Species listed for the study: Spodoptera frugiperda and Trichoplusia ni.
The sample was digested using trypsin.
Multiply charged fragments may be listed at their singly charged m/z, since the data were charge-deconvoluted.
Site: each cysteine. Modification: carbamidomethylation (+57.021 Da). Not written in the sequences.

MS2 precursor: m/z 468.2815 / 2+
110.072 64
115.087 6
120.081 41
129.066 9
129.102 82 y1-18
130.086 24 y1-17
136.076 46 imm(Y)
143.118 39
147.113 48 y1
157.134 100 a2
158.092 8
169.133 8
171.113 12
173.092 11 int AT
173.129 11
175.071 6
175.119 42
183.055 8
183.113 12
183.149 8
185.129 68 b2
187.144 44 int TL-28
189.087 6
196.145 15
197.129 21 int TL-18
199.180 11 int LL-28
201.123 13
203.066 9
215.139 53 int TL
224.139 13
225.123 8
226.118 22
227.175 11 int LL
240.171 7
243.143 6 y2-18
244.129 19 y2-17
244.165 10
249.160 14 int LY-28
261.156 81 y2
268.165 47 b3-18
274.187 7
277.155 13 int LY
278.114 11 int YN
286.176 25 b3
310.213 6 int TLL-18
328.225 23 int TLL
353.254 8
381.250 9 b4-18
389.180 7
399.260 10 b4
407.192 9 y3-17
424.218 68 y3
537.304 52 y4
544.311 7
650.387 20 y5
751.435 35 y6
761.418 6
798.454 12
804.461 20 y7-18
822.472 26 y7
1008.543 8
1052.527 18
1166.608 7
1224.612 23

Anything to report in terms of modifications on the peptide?
No modification to report.

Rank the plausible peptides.
IATLLYNK, 0.99

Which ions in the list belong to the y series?
y1, y2, y3, y4, y5, y6 and y7.

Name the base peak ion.
At m/z 157.134 the ion is a2, which denotes the first 2 residues (IA), charge 1+, minus CO.

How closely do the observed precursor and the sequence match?
Using the theoretical m/z of 468.2817, one obtains an error of -0.3 ppm.